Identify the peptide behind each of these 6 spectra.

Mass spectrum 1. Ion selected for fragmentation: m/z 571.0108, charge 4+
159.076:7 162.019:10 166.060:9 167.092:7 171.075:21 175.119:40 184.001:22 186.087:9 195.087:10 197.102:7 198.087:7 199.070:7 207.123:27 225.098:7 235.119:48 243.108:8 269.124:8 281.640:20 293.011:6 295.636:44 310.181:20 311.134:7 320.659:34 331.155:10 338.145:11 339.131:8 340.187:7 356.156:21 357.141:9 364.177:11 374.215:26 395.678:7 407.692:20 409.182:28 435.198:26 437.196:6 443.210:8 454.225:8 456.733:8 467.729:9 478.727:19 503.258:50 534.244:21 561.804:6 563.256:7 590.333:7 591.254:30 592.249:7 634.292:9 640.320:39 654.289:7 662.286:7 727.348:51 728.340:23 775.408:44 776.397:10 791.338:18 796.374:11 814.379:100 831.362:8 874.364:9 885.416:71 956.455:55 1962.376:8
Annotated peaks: 814.38 is y7, 885.42 is y8, 956.46 is y9, 727.35 is y6, 503.26 is y4, 235.12 is internal PH, 295.64 is b6-H2O++, 175.12 is y1, 640.32 is y5, 320.66 is y5++, 591.25 is b6-NH3, 207.12 is internal PH-CO, 435.20 is internal PHAE, 374.22 is y3, 728.34 is y15-H2O++, 534.24 is y10-NH3++, 356.16 is b4-H2O, 407.69 is y7++, 478.73 is y9++, 791.34 is b8-NH3, 338.15 is internal HAE, 796.37 is y7-H2O, 364.18 is y6++, 331.16 is b7-H2O++, 357.14 is b4-NH3, 186.09 is internal GQ, 634.29 is y13-H2O++, 243.11 is internal GGQ, 443.21 is y8++, 199.07 is b2-NH3, 395.68 is b8-H2O++, 225.10 is internal SH, 159.08 is internal GT, 198.09 is b2-H2O, 197.10 is internal SH-CO, 662.29 is b7-NH3, 654.29 is b14-H2O++
Proposed sequence: QSGTPHAETSSGGQAASSHEQAR, probability 90%

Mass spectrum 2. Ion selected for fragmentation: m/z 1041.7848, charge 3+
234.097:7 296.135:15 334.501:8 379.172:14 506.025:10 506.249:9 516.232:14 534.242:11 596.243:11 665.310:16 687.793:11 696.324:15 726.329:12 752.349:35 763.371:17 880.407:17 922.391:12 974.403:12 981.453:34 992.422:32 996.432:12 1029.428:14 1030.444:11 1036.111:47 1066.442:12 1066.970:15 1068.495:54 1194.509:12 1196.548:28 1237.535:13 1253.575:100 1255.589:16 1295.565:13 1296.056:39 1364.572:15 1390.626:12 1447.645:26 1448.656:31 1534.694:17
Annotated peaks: 1253.58 is y13, 1068.50 is y11, 1036.11 is parent-NH3+++, 1296.06 is y27++ M+1, 752.35 is y8, 981.45 is y10, 992.42 is b10, 1448.66 is y15 M+1, 1196.55 is y12, 1447.65 is y15, 1534.69 is y16, 880.41 is y9, 665.31 is y7, 296.14 is b3, 379.17 is b4-H2O, 516.23 is b5-H2O, 1295.57 is y27++, 1237.54 is b13, 1194.51 is y25-NH3++, 1390.63 is y14, 974.40 is b10-H2O, 687.79 is b14++, 534.24 is b5, 506.25 is a5
Proposed sequence: HGTTHGQTGDTSGHSQSGHGQSTQSGSSTTGR, probability 90%

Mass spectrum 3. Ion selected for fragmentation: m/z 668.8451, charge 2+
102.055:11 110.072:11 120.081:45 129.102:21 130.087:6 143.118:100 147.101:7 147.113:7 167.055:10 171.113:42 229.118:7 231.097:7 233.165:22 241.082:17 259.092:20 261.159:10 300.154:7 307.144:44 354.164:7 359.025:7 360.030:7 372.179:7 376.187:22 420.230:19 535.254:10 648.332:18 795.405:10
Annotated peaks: 143.12 is a2, 120.08 is immonium F, 307.14 is y2, 171.11 is b2, 376.19 is internal FLD, 233.17 is internal LF-CO, 129.10 is y1-H2O, 259.09 is internal EE, 420.23 is y3, 648.33 is y5, 241.08 is internal EE-H2O, 102.06 is immonium E, 795.41 is y6, 535.25 is y4, 261.16 is internal LF, 300.15 is b3, 231.10 is internal EE-CO, 354.16 is internal IEE-H2O, 147.11 is y1, 229.12 is internal LD, 372.18 is internal IEE, 130.09 is y1-NH3
Proposed sequence: GIEELFLDLC(cam)K, probability 99%

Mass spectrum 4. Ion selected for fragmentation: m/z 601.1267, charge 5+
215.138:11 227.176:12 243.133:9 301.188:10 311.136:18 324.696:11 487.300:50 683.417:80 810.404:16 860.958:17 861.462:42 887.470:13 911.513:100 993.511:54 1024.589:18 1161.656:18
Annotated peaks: 911.51 is y8, 683.42 is y6, 487.30 is y4, 1161.66 is y10, 1024.59 is y9, 860.96 is y15++, 227.18 is b2, 215.14 is internal LE-CO, 243.13 is internal LE
Proposed sequence: LLEAQVATGGIIDPTSHHHLPMPVAIQR, probability 90%

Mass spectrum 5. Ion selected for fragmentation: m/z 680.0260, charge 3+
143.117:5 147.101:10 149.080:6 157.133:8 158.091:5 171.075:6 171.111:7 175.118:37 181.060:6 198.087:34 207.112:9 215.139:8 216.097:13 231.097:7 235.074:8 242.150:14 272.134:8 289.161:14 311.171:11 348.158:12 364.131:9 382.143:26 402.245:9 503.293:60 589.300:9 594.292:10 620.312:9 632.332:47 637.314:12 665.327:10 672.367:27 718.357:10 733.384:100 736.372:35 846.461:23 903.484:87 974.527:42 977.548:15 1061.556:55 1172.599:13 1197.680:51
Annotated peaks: 733.38 is y6, 903.48 is y8, 503.29 is y4, 1061.56 is y10, 632.33 is y5, 974.53 is y9, 175.12 is y1, 736.37 is b7, 198.09 is internal QS-H2O, 672.37 is b7-CH4SO, 382.14 is b3, 846.46 is y7, 289.16 is y2, 242.15 is internal IQ, 216.10 is internal QS, 1172.60 is y11-NH3, 348.16 is internal SM(ox)L, 718.36 is b7-H2O, 665.33 is b6, 594.29 is b5, 207.11 is a2, 364.13 is b3-H2O, 402.25 is y3, 235.07 is internal SM(ox), 215.14 is internal LT, 272.13 is y2-NH3, 171.11 is internal VA, 231.10 is internal TE, 143.12 is internal VA-CO, 158.09 is y1-NH3
Proposed sequence: FSM(ox)LVAAIQSAGLTETLNR, probability 99%

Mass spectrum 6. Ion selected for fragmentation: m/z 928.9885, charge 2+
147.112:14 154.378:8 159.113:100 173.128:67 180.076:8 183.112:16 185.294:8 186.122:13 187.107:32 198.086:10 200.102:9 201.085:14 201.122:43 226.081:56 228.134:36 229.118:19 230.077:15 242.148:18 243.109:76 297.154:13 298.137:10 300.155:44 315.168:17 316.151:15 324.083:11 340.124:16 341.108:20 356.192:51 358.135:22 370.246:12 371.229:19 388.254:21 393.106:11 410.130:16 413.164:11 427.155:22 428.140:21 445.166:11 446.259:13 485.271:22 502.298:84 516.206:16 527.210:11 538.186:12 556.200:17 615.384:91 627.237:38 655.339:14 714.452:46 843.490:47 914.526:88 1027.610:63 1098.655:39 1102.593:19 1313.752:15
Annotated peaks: 159.11 is a2, 615.38 is y5, 914.53 is y8, 502.30 is y4, 243.11 is internal QN, 1027.61 is y9, 356.19 is internal LNQ, 843.49 is y7, 714.45 is y6, 300.16 is internal AEV, 201.12 is internal EV-CO, 1098.66 is y10, 228.13 is internal VQ, 187.11 is b2, 485.27 is y4-NH3, 358.14 is internal QND, 388.25 is y3, 229.12 is internal EV, 371.23 is y3-NH3, 242.15 is internal QL, 315.17 is b3, 230.08 is internal ND, 1313.75 is y12, 147.11 is y1, 201.09 is internal AE, 297.15 is b3-H2O, 370.25 is y3-H2O, 527.21 is b5-NH3, 445.17 is internal QNDS, 298.14 is b3-NH3, 200.10 is internal QA
Proposed sequence: SVQNDSQAIAEVLNQLK, probability 99%

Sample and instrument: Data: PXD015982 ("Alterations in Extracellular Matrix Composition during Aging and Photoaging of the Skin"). Taxonomy: Homo sapiens. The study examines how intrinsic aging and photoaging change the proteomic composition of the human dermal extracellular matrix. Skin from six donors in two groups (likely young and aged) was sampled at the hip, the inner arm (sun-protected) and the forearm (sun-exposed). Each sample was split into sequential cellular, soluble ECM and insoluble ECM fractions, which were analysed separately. Digestion: trypsin. Instrument = LTQ Orbitrap Velos.